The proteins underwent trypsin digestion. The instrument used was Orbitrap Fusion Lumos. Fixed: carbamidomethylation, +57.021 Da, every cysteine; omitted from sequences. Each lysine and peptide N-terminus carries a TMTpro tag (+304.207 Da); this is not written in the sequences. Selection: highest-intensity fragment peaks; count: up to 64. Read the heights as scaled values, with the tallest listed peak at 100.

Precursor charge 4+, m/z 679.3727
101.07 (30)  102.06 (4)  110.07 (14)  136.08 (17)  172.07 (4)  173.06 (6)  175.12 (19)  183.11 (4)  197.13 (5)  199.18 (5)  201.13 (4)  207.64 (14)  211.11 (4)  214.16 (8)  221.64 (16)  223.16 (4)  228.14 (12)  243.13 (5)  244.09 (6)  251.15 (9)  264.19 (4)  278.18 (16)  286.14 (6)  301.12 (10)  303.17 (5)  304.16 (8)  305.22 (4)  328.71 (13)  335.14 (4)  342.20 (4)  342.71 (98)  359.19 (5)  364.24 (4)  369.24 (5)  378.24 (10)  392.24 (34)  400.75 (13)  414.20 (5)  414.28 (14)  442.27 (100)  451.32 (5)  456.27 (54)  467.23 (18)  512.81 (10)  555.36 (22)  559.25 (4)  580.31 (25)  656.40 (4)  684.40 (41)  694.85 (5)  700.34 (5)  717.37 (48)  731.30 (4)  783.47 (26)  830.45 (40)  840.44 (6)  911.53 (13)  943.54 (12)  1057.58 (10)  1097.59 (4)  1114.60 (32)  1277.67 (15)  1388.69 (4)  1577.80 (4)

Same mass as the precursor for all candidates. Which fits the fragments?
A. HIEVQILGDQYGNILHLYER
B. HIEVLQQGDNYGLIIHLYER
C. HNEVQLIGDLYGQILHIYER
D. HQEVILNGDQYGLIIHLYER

HIEVQILGDQYGNILHLYER, choice A.

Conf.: 0.99
Fragment assignments:
imm(Q)	101.07
imm(E)	102.06
imm(H)	110.07
imm(Y)	136.08
GN internal	172.07
GD internal	173.06
y1	175.12
b1^2+	221.64
LH-CO internal	223.16
VQ internal	228.14
IE internal	243.13
DQ internal	244.09
LH internal	251.15
b2^2+	278.18
LGD internal	286.14
GDQ internal	301.12
y2	304.16
intact tag	305.22
YGN internal	335.14
IEV internal	342.20
b3^2+	342.71
y5^2+	359.19
ILH internal	364.24
b4^2+	392.24
a1	414.28
b1	442.27
b5^2+	456.27
y3	467.23
b6^2+	512.81
b2	555.36
y4	580.31
a3	656.40
b3	684.40
y11-NH3^2+	694.85
y5-NH3	700.34
y5	717.37
b4	783.47
y6	830.45
b5	911.53
y7	943.54
y8	1057.58
y9	1114.60
y10	1277.67